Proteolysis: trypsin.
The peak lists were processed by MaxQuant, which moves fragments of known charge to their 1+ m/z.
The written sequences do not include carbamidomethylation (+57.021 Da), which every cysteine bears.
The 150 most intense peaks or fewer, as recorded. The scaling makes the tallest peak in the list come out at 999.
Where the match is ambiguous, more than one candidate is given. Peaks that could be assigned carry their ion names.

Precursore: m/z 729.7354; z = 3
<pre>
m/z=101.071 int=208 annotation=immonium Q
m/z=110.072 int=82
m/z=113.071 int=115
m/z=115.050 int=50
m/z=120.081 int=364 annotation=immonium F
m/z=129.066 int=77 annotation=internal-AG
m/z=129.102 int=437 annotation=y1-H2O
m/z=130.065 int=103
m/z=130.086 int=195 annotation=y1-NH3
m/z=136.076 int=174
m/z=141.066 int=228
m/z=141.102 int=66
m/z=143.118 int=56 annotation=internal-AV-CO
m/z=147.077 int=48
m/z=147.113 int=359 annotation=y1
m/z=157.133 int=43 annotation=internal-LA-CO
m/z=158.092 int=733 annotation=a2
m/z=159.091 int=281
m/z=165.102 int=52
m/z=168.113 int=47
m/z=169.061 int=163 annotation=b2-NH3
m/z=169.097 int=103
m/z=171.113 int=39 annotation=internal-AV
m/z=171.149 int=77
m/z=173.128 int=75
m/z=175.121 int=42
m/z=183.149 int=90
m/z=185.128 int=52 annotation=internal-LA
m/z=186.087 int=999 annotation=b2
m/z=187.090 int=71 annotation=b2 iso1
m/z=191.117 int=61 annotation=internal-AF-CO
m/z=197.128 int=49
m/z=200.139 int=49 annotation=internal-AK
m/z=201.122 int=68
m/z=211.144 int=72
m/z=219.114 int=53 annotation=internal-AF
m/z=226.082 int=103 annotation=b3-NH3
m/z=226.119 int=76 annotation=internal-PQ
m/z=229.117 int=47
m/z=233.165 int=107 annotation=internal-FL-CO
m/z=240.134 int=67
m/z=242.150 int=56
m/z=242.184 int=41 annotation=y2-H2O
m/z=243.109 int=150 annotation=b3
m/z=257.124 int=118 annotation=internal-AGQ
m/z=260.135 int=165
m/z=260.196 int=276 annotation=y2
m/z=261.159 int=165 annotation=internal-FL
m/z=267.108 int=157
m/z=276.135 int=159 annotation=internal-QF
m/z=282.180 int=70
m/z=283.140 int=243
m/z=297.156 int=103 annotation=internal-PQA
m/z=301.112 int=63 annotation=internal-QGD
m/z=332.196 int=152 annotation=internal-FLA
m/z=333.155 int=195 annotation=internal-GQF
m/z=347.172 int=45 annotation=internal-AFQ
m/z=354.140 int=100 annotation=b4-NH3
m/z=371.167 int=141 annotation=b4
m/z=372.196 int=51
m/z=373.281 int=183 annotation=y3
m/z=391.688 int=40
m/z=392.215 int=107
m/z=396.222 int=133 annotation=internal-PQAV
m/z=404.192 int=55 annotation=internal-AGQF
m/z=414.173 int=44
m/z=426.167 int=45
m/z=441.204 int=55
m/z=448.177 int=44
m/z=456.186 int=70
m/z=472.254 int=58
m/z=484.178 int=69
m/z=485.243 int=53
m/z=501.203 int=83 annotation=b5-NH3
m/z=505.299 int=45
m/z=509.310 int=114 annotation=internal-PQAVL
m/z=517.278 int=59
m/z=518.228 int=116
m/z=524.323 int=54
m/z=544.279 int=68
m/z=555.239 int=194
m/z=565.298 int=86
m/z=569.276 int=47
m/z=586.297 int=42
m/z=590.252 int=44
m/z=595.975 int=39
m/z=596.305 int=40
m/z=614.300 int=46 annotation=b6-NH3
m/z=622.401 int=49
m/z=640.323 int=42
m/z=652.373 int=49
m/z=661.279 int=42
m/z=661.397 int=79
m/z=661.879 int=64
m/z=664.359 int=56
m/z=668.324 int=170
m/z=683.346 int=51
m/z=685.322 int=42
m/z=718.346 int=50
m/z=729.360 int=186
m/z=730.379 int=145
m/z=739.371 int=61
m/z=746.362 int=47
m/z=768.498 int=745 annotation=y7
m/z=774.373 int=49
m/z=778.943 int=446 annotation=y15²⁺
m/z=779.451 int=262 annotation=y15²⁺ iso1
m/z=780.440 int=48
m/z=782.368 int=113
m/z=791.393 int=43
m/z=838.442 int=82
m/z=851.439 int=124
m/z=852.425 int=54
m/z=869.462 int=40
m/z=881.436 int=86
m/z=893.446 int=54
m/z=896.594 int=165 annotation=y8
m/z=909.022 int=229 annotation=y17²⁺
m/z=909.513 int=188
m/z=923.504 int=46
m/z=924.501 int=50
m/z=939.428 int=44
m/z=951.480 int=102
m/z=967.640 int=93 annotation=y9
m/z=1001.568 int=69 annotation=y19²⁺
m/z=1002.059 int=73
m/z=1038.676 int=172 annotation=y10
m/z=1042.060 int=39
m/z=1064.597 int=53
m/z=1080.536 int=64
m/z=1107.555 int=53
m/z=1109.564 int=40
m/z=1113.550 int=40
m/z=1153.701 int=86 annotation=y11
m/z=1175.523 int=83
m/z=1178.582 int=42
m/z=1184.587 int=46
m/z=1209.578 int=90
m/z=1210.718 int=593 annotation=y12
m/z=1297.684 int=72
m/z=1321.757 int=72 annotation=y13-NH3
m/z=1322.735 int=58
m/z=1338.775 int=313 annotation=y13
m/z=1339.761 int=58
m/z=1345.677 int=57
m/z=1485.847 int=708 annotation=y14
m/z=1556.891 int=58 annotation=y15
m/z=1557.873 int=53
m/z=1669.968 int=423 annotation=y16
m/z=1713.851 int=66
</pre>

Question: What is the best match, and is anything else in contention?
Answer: NAGQFLAFQGDAAKPQAVLLK
Confidence: 0.99
Also possible: none in contention